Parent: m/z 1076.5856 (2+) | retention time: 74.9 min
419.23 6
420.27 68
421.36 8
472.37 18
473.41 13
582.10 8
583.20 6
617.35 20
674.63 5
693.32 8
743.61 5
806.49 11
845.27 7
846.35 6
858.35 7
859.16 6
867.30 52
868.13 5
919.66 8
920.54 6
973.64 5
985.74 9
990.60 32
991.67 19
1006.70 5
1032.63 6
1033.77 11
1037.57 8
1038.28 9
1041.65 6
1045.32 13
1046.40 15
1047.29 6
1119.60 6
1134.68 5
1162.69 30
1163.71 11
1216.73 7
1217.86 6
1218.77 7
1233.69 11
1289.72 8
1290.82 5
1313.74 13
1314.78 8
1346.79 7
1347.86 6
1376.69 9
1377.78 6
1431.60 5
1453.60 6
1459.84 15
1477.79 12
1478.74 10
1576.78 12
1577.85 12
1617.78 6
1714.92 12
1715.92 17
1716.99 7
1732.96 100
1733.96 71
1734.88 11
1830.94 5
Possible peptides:
  [+304.2054]-DRVTSAVEALLSADSASR | 0.90
Modifications: an iTRAQ 8-plex tag on the N-terminus | Monoisotopic mass: 2151.1438 Da | Bonds covered: 11 of 17 | Neutral mass: 2151.157 Da | Stretches of unproven order: S12-R18
Interpreted peaks:
| m/z | ion |
|---|---|
| 420.27 | y4 or b1 |
| 617.35 | b9(2+) |
| 693.32 | y7 |
| 806.49 | y8 |
| 867.30 | y17(2+) or b14(2+) |
| 919.66 | y9 |
| 973.64 | y10-NH3 |
| 990.60 | y10 |
| 991.67 | y10+i |
| 1033.77 | b7 |
| 1119.60 | y11 |
| 1134.68 | a8 |
| 1162.69 | b8 |
| 1163.71 | b8+i |
| 1216.73 | b9-NH3 |
| 1217.86 | b9-NH3+i |
| 1218.77 | y12 |
| 1233.69 | b9 |
| 1289.72 | y13 |
| 1290.82 | y13+i |
| 1346.79 | b10 |
| 1347.86 | b10+i |
| 1376.69 | y14 |
| 1377.78 | y14+i |
| 1459.84 | b11 |
| 1477.79 | y15 |
| 1478.74 | y15+i |
| 1576.78 | y16 |
| 1577.85 | y16+i |
| 1714.92 | b14-H2O or y17-H2O |
| 1715.92 | b14-NH3 or y17-NH3 |
| 1732.96 | y17 |
| 1733.96 | y17+i |

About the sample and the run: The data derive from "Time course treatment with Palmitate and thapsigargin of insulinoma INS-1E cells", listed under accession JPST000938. The sample comes from Rattus rattus. Recorded for this sample: material: INS-1E insulinoma cells; strain: INS-1E. Enzymatic digestion was performed using trypsin. The instrument in this experiment was LTQ Orbitrap Velos; ions were fragmented by CID. The fragment scans are low resolution (about ±0.5 m/z).